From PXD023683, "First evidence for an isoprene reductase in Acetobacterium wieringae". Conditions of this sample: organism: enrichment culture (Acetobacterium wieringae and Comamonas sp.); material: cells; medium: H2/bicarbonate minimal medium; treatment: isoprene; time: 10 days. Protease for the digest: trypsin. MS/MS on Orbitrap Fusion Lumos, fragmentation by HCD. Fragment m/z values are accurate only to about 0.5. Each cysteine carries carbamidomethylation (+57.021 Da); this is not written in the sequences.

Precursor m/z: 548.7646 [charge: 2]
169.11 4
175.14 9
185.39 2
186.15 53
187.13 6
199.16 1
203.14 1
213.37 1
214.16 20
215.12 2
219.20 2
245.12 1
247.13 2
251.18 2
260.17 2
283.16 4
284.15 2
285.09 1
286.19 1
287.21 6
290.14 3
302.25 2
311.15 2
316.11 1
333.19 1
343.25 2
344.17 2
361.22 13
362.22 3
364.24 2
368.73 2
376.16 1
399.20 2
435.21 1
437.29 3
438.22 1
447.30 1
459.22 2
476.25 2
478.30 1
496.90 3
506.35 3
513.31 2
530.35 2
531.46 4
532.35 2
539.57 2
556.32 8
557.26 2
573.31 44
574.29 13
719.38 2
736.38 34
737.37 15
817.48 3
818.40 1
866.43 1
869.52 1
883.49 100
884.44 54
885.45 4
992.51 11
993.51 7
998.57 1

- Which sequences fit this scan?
  NVFYPWDR
Assignment confidence: firm, 99%

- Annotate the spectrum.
  175.14 [y1] | 186.15 [a2] | 214.16 [b2] | 287.21 [y4++] | 290.14 [y2] | 361.22 [b3] | 362.22 [b3 iso1] | 476.25 [y3] | 506.35 [b4-H2O] | 556.32 [y4-NH3] | 557.26 [y4-NH3 iso1] | 573.31 [y4] | 574.29 [y4 iso1] | 736.38 [y5] | 737.37 [y5 iso1] | 883.49 [y6] | 884.44 [y6 iso1]

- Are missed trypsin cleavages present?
  None were missed.

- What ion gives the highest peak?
  What appears at m/z 883.49 is y6, namely the last 6 residues (FYPWDR), charge 1+.